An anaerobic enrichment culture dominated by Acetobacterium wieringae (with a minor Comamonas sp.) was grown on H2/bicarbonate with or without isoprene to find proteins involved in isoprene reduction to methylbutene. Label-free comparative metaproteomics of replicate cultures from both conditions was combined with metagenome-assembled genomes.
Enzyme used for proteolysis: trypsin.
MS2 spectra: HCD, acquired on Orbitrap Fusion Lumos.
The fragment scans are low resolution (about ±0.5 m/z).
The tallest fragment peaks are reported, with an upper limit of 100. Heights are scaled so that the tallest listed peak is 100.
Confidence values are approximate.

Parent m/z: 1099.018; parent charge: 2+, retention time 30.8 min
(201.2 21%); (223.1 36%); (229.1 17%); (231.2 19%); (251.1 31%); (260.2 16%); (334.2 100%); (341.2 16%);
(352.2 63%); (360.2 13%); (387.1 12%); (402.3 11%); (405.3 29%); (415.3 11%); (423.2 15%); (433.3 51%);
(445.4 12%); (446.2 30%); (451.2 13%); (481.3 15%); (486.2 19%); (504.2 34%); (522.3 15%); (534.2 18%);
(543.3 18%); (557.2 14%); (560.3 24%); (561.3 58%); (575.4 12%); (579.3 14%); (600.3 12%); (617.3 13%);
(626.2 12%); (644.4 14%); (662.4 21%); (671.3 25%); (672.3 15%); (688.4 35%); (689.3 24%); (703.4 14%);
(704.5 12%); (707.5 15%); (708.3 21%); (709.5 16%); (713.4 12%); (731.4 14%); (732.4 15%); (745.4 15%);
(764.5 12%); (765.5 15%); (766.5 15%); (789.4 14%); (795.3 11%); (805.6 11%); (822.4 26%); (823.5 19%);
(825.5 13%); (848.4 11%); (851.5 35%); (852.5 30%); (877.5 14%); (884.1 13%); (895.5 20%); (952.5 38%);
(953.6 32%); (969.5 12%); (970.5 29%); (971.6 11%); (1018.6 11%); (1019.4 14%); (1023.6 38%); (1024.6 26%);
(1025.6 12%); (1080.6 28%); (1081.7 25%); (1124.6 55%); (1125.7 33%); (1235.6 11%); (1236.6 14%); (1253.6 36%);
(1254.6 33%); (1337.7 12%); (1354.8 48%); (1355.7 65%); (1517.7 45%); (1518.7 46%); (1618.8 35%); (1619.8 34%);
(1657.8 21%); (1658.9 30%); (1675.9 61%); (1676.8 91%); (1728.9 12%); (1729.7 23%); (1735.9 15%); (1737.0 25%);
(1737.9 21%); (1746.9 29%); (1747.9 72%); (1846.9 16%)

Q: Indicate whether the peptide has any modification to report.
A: No reportable modification.

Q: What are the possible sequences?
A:
1. SYTVAGTYTETATYQNGEIK - near certain

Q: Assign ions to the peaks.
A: b3-H2O 334.2 | b3 352.2 | y15 1675.9 | b6-H2O 561.3 | y10 1124.6 | b4-H2O 433.3 | y12 1354.8 | y13 isotope 1518.7 | y13 1517.7 | y9 1023.6 | y8 952.5 | a2 223.1 | y11 1253.6 | y7 851.5 | y14 1618.8 | y6 688.4 | y14 isotope 1619.8 | b5-H2O 504.2 | y11 isotope 1254.6 | y10 isotope 1125.7 | b2 251.1 | y4 446.2 | y16 1746.9 | y9 isotope 1024.6 | y6-NH3 671.3 | y5 560.3 | b7-H2O 662.4 | y15-H2O 1657.8 | y2 260.2 | b5 522.3 | b6 579.3 | b8-H2O 825.5 | b4 451.2 | y16-H2O 1728.9 | y12-NH3 1337.7

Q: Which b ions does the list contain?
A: b2, b3, b4, b5 and b6.

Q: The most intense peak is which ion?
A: It is b3-H2O at m/z 334.2: the first 3 residues (SYT), charge 1+ after loss of water.

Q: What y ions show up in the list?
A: y2, y4, y5, y6, y7, y8, y9, y10, y11, y12, y13, y14, y15 and y16.